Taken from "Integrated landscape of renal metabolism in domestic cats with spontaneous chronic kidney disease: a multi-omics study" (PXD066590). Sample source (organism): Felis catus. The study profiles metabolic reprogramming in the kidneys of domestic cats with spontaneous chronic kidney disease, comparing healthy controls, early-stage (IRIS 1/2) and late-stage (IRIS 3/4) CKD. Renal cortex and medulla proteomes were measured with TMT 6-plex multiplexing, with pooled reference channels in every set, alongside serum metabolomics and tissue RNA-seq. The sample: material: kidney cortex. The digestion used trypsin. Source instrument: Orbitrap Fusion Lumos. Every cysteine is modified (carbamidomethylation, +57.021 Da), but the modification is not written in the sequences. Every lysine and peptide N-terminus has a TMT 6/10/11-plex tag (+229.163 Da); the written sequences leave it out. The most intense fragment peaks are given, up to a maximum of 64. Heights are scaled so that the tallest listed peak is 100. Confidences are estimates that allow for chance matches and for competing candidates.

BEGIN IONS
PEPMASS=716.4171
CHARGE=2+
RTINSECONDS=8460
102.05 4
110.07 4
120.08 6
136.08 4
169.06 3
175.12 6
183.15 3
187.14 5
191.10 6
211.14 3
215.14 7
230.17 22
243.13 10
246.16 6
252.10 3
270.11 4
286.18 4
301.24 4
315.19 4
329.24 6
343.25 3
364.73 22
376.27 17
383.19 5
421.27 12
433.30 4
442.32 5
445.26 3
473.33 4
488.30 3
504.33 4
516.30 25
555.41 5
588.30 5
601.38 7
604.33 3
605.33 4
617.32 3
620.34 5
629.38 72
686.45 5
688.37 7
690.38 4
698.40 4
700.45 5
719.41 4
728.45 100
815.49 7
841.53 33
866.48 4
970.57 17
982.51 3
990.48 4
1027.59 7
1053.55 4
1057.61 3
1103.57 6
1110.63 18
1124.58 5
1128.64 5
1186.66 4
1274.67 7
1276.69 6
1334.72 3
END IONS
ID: GGTAIVLEGTLTA
Estimated probability: 0.99
Modified residues: only the fixed ones | Chemical formula: C60[13C]4H111N14[15N]O21 | Calculated mass: 1430.8183 Da | Precursor mass error: +0.9 ppm | Bonds covered: 9 of 12 | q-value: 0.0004 | Protein: Phenazine biosynthesis like protein domain containing (PBLD, A0ABI7ZBV2) | Protein positions: 276-288 | Species: Felis catus | Neutral mass: 1430.820 Da | Residues whose order the peaks leave open: G1-T3, T12-A13
Marked peaks: imm E at 102.05 | internal TL-CO at 187.14 | y2 at 191.10 | internal TL at 215.14 | tag ion at 230.17 | internal LE at 243.13 | y3-H2O at 286.18 | b3 at 445.26 | a4 at 488.30 | b4 at 516.30 | a5 at 601.38 | b5 at 629.38 | a6 at 700.45 | b6 at 728.45 | b7 at 841.53 | b8 at 970.57 | b9 at 1027.59 | b10-H2O at 1110.63 | b10 at 1128.64